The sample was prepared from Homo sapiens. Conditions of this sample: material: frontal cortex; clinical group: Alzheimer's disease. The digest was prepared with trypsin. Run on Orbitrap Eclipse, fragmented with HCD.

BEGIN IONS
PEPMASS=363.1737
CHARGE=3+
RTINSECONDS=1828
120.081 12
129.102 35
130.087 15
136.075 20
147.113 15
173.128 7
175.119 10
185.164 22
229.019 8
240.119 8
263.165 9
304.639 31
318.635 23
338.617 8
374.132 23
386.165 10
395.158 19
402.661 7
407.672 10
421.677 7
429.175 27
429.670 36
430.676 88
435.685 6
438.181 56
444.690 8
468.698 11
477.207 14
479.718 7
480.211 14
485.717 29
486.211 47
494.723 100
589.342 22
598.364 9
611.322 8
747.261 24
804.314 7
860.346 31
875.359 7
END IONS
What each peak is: [(129.102, "y1-H2O"), (130.087, "y1-NH3"), (136.075, "imm. Y"), (147.113, "y1"), (185.164, "a2"), (402.661, "y7²⁺"), (429.175, "y8-H2O²⁺"), (429.670, "y8-NH3²⁺"), (438.181, "y8²⁺"), (485.717, "y9-H2O²⁺"), (486.211, "y9-NH3²⁺"), (494.723, "y9²⁺"), (804.314, "y7"), (875.359, "y8")]
Proposed peptide: VLAGQEYAAK and a calcium ion in place of two protons (+37.947 Da), position not fixed by the fragments
Est. probability: 0.40
Also possible: other, probability 0.60
Measured neutral mass: 1086.499 Da